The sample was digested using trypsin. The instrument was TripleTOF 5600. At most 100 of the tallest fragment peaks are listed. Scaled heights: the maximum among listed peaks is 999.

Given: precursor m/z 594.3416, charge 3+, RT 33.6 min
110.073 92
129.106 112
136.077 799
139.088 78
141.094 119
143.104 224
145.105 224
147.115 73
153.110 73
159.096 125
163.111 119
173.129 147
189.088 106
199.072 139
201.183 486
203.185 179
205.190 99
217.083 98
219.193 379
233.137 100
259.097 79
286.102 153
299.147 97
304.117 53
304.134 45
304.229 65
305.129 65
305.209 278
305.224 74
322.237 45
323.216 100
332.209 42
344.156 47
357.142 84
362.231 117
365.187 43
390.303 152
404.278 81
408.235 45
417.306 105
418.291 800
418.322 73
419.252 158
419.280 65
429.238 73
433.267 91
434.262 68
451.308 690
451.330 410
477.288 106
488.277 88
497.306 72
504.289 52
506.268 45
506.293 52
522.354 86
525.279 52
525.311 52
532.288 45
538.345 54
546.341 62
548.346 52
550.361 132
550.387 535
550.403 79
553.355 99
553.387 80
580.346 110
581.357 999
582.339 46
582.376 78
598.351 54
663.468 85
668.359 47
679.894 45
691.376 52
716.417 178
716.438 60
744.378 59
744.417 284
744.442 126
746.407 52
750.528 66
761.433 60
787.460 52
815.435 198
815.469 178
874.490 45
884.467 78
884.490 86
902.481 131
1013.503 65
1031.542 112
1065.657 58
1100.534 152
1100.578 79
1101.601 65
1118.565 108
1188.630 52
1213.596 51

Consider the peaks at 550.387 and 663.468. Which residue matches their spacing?
Peak-to-peak difference 113.081; matches leucine or isoleucine (L/I), residue mass 113.084.

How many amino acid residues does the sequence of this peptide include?
10 residues long.

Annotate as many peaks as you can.
Imm-Y at 136.08 | cleaved tag at 305.21 | a1 at 390.30 | b1 at 418.29 | y2 at 550.39 | a2 at 553.36 | b2 at 581.36 | y3 at 663.47 | a3 at 716.44 | b3 at 744.42 | a4 at 787.46 | b4 at 815.47 | a5 at 874.49 | b5-H2O at 884.49 | b5 at 902.48 | b6 at 1031.54 | b7-H2O at 1100.58 | b7 at 1118.57

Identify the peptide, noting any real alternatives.
#1 [+304.2054]-IYYASESLVK[+304.2054] [0.99]

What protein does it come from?
60S ribosome subunit biogenesis protein NIP7 homolog (Ahy_A04g017394, A0A444WN65), residues 52 to 61.

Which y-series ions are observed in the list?
y2 and y3.

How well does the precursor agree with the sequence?
The m/z should be 594.3483 in theory, so the error is -11.4 ppm.